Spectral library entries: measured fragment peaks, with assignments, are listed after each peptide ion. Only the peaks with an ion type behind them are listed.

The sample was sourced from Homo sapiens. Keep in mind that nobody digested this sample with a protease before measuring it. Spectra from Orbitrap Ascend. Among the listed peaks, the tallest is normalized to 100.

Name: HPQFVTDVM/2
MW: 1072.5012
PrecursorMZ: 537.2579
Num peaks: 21
110.072 8 imm. H
120.081 29 imm. F
150.058 29 y(1)
199.073 5 int TD-H2O
201.124 7 int VT
217.083 9 int TD
235.120 13 b(2)
249.126 5 y(2)
276.134 5 int QF
345.167 5 b(3)-H2O
346.679 8 b(6)-H2O^2+
472.257 5 int PQFV
510.244 12 b(4)
609.316 21 b(5)
688.333 13 int PQFVTD
710.353 5 b(6)
807.380 59 b(7)-H2O
825.388 100 b(7)
896.464 7 a(8)
906.447 30 b(8)-H2O
924.461 42 b(8)
Confidence: confident

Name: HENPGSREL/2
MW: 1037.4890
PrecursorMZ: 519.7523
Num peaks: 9
110.071 48 imm. H
239.114 18 a(2)
249.099 15 b(2)-H2O
267.109 42 b(2)
363.142 20 b(3)-H2O
381.152 10 b(3)
658.352 69 y(6)
772.395 100 y(7)
901.439 69 y(8)
Confidence: confident

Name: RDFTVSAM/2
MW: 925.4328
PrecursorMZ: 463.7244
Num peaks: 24
120.081 1 imm. F
131.082 10 int SA-CO
150.058 59 y(1)
159.077 3 int SA
201.124 2 int TV
221.096 23 y(2)
251.624 1 b(4)-H2O^2+
255.109 2 b(2)-NH3
272.136 4 b(2)
308.127 3 y(3)
419.204 7 b(3)
492.258 3 a(4)
502.241 11 b(4)-H2O
520.252 45 b(4)
591.325 35 a(5)
601.307 2 b(5)-H2O
602.297 1 b(5)-NH3
619.321 46 b(5)
678.359 20 a(6)
688.342 100 b(6)-H2O
706.353 80 b(6)
749.395 89 a(7)
759.379 9 b(7)-H2O
777.390 86 b(7)
Confidence: confident